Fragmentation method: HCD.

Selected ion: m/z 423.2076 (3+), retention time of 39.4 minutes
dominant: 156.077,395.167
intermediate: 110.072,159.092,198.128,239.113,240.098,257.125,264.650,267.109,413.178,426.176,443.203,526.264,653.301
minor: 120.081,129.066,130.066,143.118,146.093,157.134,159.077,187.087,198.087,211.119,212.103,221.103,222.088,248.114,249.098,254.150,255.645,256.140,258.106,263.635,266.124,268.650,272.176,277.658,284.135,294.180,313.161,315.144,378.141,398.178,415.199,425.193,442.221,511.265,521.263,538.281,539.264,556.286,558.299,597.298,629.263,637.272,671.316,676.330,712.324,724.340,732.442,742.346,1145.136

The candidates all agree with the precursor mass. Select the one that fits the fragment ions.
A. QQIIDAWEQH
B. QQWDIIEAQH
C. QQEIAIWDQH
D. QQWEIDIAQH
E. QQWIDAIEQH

QQWIDAIEQH, candidate E. The number of matched b and y ions is 4 for A, 6 for B, 3 for C, 4 for D and 12 for E.

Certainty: very strong
Peaks accounted for: y1 (156.08), y2 (284.14), y3 (413.18), y4 (526.26), y4^2+ (263.64), y5 (597.30), y6 (712.32), b2 (257.13), b3 (443.20), b4 (556.29), b5 (671.32), b6 (742.35), y2-H2O (266.12), y2-NH3 (267.11), y3-H2O (395.17), y3-H2O^2+ (198.09), b2-H2O (239.11), b2-NH3 (240.10), b3-H2O (425.19), b3-NH3 (426.18), b4-H2O (538.28), b4-NH3 (539.26), b5-H2O (653.30), b6-H2O (724.34), EQ internal (258.11), QW internal (315.14), WID internal (415.20), imm. H (110.07), imm. W (159.09)